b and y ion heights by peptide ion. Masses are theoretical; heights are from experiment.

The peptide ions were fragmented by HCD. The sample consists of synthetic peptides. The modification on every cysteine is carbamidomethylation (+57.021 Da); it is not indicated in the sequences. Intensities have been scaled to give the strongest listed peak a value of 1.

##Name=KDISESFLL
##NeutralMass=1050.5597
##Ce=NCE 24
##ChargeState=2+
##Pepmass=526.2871
x=132.102 y=0.54 = y(1)
x=244.129 y=0.01 = b(2)
x=245.186 y=0.27 = y(2)
x=330.664 y=0.01 = b(6)++
x=357.213 y=0.06 = b(3)
x=392.254 y=0.01 = y(3)
x=404.198 y=0.06 = b(7)++
x=444.245 y=0.02 = b(4)
x=460.740 y=0.11 = b(8)++
x=479.286 y=0.02 = y(4)
x=573.288 y=0.06 = b(5)
x=608.329 y=0.01 = y(5)
x=660.320 y=0.11 = b(6)
x=807.388 y=1.00 = b(7)
x=920.472 y=0.76 = b(8)
END

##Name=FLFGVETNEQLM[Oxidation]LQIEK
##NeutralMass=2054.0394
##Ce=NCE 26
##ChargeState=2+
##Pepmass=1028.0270
x=147.113 y=0.15 = y(1)
x=261.160 y=0.44 = b(2)
x=276.155 y=0.35 = y(2)
x=389.239 y=0.48 = y(3)
x=408.228 y=0.14 = b(3)
x=465.250 y=0.27 = b(4)
x=517.298 y=0.39 = y(4)
x=564.318 y=0.47 = b(5)
x=630.382 y=0.28 = y(5)
x=693.361 y=0.27 = b(6)
x=777.417 y=0.36 = y(6)
x=794.408 y=0.15 = b(7)
x=824.417 y=0.12 = y(14)++
x=890.502 y=0.37 = y(7)
x=897.951 y=1.00 = y(15)++
x=908.451 y=0.04 = b(8)
x=954.493 y=0.09 = y(16)++
x=1018.560 y=0.39 = y(8)
x=1037.494 y=0.14 = b(9)
x=1147.603 y=0.32 = y(9)
x=1165.552 y=0.09 = b(10)
x=1261.646 y=0.41 = y(10)
x=1278.636 y=0.14 = b(11)
x=1362.693 y=0.63 = y(11)
x=1425.672 y=0.10 = b(12)
x=1491.736 y=0.61 = y(12)
x=1538.756 y=0.05 = b(13)
x=1590.804 y=0.08 = y(13)
x=1647.826 y=0.14 = y(14)
END

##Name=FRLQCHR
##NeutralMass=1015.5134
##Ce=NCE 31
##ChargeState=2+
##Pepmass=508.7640
x=175.119 y=1.00 = y(1)
x=304.177 y=0.15 = b(2)
x=312.178 y=0.09 = y(2)
x=357.179 y=0.11 = y(5)++
x=417.261 y=0.04 = b(3)
x=421.708 y=0.10 = b(6)++
x=435.230 y=0.09 = y(6)++
x=472.209 y=0.16 = y(3)
x=545.319 y=0.09 = b(4)
x=600.267 y=0.20 = y(4)
x=705.350 y=0.16 = b(5)
x=713.351 y=0.60 = y(5)
x=842.409 y=0.69 = b(6)
END

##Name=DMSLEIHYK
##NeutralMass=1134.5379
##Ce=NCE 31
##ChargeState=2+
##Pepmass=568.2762
x=147.113 y=0.33 = y(1)
x=247.075 y=0.35 = b(2)
x=310.176 y=0.19 = y(2)
x=334.107 y=0.23 = b(3)
x=401.727 y=0.06 = y(6)++
x=445.243 y=0.18 = y(7)++
x=447.235 y=0.34 = y(3)
x=510.763 y=0.05 = y(8)++
x=560.319 y=0.26 = y(4)
x=689.362 y=0.53 = y(5)
x=802.446 y=0.40 = y(6)
x=889.478 y=1.00 = y(7)
END

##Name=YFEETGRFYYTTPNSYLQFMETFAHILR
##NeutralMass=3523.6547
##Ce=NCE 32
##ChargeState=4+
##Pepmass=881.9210
x=175.119 y=0.40 = y(1)
x=269.677 y=0.07 = y(4)++
x=288.203 y=0.35 = y(2)
x=311.139 y=0.91 = b(2)
x=378.729 y=0.06 = y(6)++
x=401.287 y=0.36 = y(3)
x=429.253 y=0.16 = y(7)++
x=440.182 y=0.23 = b(3)
x=493.775 y=0.11 = y(8)++
x=515.735 y=0.10 = b(8)++
x=538.346 y=0.54 = y(4)
x=559.295 y=0.21 = y(9)++
x=597.267 y=0.09 = b(9)++
x=609.383 y=0.53 = y(5)
x=632.829 y=0.23 = y(10)++
x=656.333 y=0.44 = y(16)+++
x=678.798 y=0.07 = b(10)++
x=690.016 y=0.10 = y(17)+++
x=696.858 y=0.18 = y(11)++
x=753.400 y=0.26 = y(12)++
x=756.452 y=0.43 = y(6)
x=832.407 y=0.07 = y(20)+++
x=834.932 y=0.11 = y(13)++
x=857.499 y=0.71 = y(7)
x=878.448 y=0.25 = y(14)++
x=883.394 y=0.23 = b(7)
x=935.469 y=0.13 = y(15)++
x=983.996 y=0.93 = y(16)++
x=986.542 y=0.85 = y(8)
x=1030.463 y=0.29 = b(8)
x=1034.520 y=0.15 = y(17)++
x=1117.582 y=0.88 = y(9)
x=1193.526 y=0.48 = b(9)
x=1264.651 y=1.00 = y(10)
x=1356.589 y=0.24 = b(10)
x=1392.709 y=0.64 = y(11)
x=1457.637 y=0.12 = b(11)
x=1458.647 y=0.11 = b(23)++
x=1505.793 y=0.25 = y(12)
x=1558.685 y=0.26 = b(12)
x=1668.857 y=0.08 = y(13)
END

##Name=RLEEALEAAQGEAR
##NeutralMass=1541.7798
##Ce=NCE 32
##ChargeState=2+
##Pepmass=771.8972
x=175.119 y=0.39 = y(1)
x=246.156 y=1.00 = y(2)
x=270.192 y=0.05 = b(2)
x=375.199 y=0.02 = y(3)
x=399.235 y=0.25 = b(3)
x=421.224 y=0.04 = b(7)++
x=432.220 y=0.07 = y(4)
x=456.743 y=0.07 = b(8)++
x=492.261 y=0.05 = b(9)++
x=528.278 y=0.23 = b(4)
x=560.279 y=0.05 = y(5)
x=584.801 y=0.08 = b(11)++
x=599.315 y=0.09 = b(5)
x=631.316 y=0.07 = y(6)
x=702.353 y=0.41 = y(7)
x=712.399 y=0.13 = b(6)
x=831.396 y=0.14 = y(8)
x=841.441 y=0.42 = b(7)
x=912.479 y=0.18 = b(8)
x=944.480 y=0.12 = y(9)
x=983.516 y=0.23 = b(9)
x=1015.517 y=0.32 = y(10)
x=1111.574 y=0.18 = b(10)
x=1144.559 y=0.23 = y(11)
x=1168.596 y=0.07 = b(11)
x=1273.602 y=0.16 = y(12)
x=1297.638 y=0.64 = b(12)
x=1368.675 y=0.14 = b(13)
x=1386.686 y=0.26 = y(13)
END

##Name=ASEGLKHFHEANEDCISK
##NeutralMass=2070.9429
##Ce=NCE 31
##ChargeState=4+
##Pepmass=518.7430
x=147.113 y=0.29 = y(1)
x=159.076 y=0.31 = b(2)
x=234.145 y=0.76 = y(2)
x=254.133 y=0.11 = y(4)++
x=311.647 y=0.05 = y(5)++
x=345.140 y=0.05 = b(4)
x=347.229 y=0.39 = y(3)
x=379.521 y=0.06 = b(10)+++
x=441.214 y=0.16 = b(12)+++
x=484.229 y=0.07 = b(13)+++
x=504.257 y=0.10 = b(9)++
x=507.260 y=0.71 = y(4)
x=522.571 y=0.13 = b(14)+++
x=568.778 y=0.31 = b(10)++
x=595.618 y=0.18 = y(15)+++
x=601.759 y=0.09 = y(10)++
x=604.296 y=0.37 = b(11)++
x=622.286 y=0.55 = y(5)
x=638.632 y=0.39 = y(16)+++
x=661.318 y=0.73 = b(12)++
x=667.643 y=1.00 = y(17)+++
x=725.839 y=0.29 = b(13)++
x=743.823 y=0.11 = y(12)++
x=751.329 y=0.18 = y(6)
x=783.353 y=0.37 = b(14)++
x=807.870 y=0.09 = y(13)++
x=863.368 y=0.12 = b(15)++
x=865.372 y=0.14 = y(7)
x=936.409 y=0.11 = y(8)
x=1065.452 y=0.06 = y(9)
END

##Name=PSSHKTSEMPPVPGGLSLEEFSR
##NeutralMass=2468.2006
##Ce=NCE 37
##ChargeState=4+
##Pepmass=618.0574
x=175.119 y=0.69 = y(1)
x=185.092 y=0.14 = b(2)
x=262.151 y=0.21 = y(2)
x=361.503 y=0.09 = b(10)+++
x=363.182 y=0.08 = b(7)++
x=409.219 y=0.41 = y(3)
x=490.756 y=0.37 = y(8)++
x=493.224 y=0.32 = b(9)++
x=537.278 y=0.10 = b(5)
x=538.262 y=0.62 = y(4)
x=541.750 y=0.42 = b(10)++
x=590.277 y=0.31 = b(11)++
x=596.304 y=0.23 = y(11)++
x=639.811 y=0.33 = b(12)++
x=667.305 y=1.00 = y(5)
x=780.389 y=0.47 = y(6)
x=867.421 y=0.86 = y(7)
x=980.505 y=0.64 = y(8)
x=985.441 y=0.25 = b(9)
x=1037.526 y=0.16 = y(9)
x=1094.548 y=0.23 = y(10)
x=1191.600 y=0.21 = y(11)
x=1278.615 y=0.22 = b(12)
END